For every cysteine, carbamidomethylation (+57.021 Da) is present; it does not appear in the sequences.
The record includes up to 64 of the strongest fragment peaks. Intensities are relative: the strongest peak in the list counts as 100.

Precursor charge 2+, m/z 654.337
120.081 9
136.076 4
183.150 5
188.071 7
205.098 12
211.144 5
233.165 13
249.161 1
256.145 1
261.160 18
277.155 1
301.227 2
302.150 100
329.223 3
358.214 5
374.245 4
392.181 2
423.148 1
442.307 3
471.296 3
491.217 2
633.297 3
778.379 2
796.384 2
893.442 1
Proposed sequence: FLLYDGSPLPW, probability 0.99
Modifications: none; Explained intensity: 85%; Bonds covered: 6 of 10; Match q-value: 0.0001; Precursor neutral mass: 1306.659 Da; Stretches of unproven order: F1-L2, Y4-S7
Explained peaks:
immonium F 120.08
immonium Y 136.08
int PL-CO 183.15
y1 205.10
int PL 211.14
a2 233.17
int LY-CO 249.16
b2 261.16
int LY 277.16
y2 302.15
b3 374.25
int LYD 392.18
b7-H2O 778.38
b7 796.38
b8 893.44

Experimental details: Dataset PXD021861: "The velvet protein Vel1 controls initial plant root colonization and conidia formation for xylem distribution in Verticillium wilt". Source organism: Verticillium dahliae JR2. The protease used was trypsin. Instrument | Q Exactive HF. Fragments with a clear isotope pattern were recalculated as singly charged ions.